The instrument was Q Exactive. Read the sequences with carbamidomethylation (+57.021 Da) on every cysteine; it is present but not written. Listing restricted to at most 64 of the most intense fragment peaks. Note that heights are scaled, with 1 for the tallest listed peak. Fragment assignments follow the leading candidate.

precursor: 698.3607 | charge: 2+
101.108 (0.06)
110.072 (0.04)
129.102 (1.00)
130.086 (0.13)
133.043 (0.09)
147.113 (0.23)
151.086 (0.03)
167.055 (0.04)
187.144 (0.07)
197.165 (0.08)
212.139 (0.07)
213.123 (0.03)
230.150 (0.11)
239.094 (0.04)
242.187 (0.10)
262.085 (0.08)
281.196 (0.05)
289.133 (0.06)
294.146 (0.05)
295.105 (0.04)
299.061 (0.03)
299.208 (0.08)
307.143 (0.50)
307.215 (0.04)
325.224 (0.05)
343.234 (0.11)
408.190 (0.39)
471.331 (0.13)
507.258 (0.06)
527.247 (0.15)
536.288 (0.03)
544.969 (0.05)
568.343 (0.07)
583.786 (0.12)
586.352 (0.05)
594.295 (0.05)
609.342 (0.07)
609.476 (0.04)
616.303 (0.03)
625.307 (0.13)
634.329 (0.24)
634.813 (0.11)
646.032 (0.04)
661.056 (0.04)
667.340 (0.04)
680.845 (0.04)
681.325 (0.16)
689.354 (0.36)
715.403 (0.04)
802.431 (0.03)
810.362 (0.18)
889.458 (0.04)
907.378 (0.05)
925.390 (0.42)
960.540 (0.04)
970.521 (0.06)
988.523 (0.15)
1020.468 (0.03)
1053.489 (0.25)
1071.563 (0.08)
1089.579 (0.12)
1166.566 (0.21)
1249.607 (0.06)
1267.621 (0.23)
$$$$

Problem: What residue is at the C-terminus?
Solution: Lysine, i.e. K.

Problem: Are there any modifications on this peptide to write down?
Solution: No modification to report.

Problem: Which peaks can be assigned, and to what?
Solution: a1 at 101.11, y1-18 at 129.10, y1-17 at 130.09, C(cam) immonium at 133.04, y1 at 147.11, b2-18 at 212.14, b2-17 at 213.12, b2 at 230.15, int(LK) at 242.19, int(TC) at 262.09, y2-18 at 289.13, y2 at 307.14, b3-18 at 325.22, b3 at 343.23, y3 at 408.19, b4 at 471.33, y4 at 507.26, y9^2 at 527.25, b10-18^2 at 536.29, b5-18 at 568.34, y10^2 at 583.79, b5 at 586.35, y5 at 594.30, b11-18^2 at 616.30, b11^2 at 625.31, y6 at 681.33, precursor-18^2 at 689.35, b6 at 715.40, b7 at 802.43, y7 at 810.36, b8 at 889.46, y8-18 at 907.38, y8 at 925.39, a9 at 960.54, b9-18 at 970.52, b9 at 988.52, y9 at 1053.49, b10-18 at 1071.56, b10 at 1089.58, y10 at 1166.57, b11 at 1249.61, y11 at 1267.62

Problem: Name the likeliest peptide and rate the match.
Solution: KTLKDESSVTCK - confident

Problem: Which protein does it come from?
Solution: Huntingtin (HTT, P42858), residues 813 to 824.

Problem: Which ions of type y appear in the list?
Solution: y1, y2, y3, y4, y5, y6, y7, y8, y9, y10 and y11.

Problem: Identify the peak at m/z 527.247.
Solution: The m/z 527.247 peak is y9^2, meaning the last 9 residues (KDESSVTCK), charge 2+.